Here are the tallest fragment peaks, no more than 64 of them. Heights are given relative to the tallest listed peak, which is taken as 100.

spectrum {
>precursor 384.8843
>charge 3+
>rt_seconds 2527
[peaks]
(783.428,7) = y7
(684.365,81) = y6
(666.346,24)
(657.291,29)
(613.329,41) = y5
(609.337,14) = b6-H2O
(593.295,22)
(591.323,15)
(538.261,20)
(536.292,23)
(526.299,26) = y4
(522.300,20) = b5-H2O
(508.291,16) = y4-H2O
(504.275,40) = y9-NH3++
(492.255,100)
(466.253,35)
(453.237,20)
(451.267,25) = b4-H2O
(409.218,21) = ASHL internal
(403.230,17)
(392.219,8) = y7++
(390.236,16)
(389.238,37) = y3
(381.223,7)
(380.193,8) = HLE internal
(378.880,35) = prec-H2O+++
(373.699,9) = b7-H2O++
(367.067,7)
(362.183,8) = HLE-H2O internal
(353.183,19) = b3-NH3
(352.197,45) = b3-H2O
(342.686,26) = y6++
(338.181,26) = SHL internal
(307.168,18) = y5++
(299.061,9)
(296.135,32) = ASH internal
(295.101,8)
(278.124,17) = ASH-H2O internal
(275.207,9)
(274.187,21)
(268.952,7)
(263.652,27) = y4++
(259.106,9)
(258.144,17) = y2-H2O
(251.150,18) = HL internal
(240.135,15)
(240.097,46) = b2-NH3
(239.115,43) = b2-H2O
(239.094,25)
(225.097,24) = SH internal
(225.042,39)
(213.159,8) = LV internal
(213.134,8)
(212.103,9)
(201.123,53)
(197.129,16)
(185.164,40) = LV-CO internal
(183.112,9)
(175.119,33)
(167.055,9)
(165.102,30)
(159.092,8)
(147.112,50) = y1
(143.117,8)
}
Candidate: QQLVASHLEK (99%)
Formula: C50H85N15O16
Monoisotopic mass: 1151.6299 Da
Error: +1.0 ppm
Backbone bonds with an ion: 6 of 9
Source protein: Dynactin subunit 2 (Dctn2, Q6AYH5)
Protein positions: 147-156
Neutral mass: 1151.631 Da
Stretches of unproven order: Q1-L3, L8-E9

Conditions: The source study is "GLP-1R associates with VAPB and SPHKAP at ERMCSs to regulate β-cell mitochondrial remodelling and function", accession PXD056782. The specimen is from Rattus norvegicus. Conditions of this sample: material: beta cell line (insulinoma cells); extract: anti-FLAG co-immunoprecipitate, on-bead tryptic digest. Peptides were generated by digestion with trypsin. Spectra were acquired by HCD fragmentation; the instrument was Q Exactive.